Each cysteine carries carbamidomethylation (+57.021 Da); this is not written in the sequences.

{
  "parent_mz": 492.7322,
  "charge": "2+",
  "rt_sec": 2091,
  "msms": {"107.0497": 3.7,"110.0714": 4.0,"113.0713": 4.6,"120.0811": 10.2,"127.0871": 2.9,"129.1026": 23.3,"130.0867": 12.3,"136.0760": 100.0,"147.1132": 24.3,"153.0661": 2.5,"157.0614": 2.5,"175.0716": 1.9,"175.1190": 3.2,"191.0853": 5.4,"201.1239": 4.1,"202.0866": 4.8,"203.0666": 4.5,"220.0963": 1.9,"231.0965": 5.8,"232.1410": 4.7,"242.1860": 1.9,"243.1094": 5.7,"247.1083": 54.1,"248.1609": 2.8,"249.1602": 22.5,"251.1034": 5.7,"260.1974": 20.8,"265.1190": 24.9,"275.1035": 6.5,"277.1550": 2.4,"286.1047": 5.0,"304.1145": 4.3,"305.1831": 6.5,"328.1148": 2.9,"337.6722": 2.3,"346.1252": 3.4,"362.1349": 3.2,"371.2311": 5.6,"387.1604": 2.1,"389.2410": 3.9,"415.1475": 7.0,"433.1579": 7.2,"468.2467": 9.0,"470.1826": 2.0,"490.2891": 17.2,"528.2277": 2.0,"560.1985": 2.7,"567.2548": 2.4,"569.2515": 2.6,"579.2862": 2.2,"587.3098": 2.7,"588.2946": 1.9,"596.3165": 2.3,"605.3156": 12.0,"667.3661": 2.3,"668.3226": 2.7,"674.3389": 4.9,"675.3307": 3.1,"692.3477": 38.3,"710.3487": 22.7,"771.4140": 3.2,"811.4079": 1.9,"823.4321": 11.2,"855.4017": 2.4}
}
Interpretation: EYSDTELK (confident)
PTMs: none; Chemical formula: C42H65N9O18; Precursor error: +5.2 ppm; Explained intensity: 60%; Bonds covered: 6 of 7; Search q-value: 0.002; From protein: Cytosolic fatty-acid binding proteins domain-containing protein (101743891, A0A8R2APJ8); Residues: 107-114; Species: Bombyx mori
Peaks accounted for:
129.1026: y1-H2O
130.0867: y1-NH3
136.0760: Y immonium
147.1132: y1
175.0716: int. SD-CO
203.0666: int. SD
231.0965: int. TE
242.1860: y2-H2O
251.1034: int. YS
260.1974: y2
265.1190: a2
275.1035: b2-H2O
286.1047: int. SDT-H2O
304.1145: int. SDT
328.1148: int. DTE-H2O
337.6722: y6-H2O²⁺
346.1252: int. DTE
362.1349: b3-H2O
371.2311: y3-H2O
389.2410: y3
433.1579: int. SDTE
490.2891: y4
587.3098: y5-H2O
588.2946: y5-NH3
605.3156: y5
674.3389: y6-H2O
692.3477: y6

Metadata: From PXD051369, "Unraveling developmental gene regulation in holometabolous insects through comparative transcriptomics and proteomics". The specimen is from Bombyx mori. Sample details: material: whole animal; time: pupa, day 3 post-pupation; stage: pupa. The peptides come from proteins digested with trypsin. How were the spectra acquired? On Orbitrap Exploris 480, using HCD.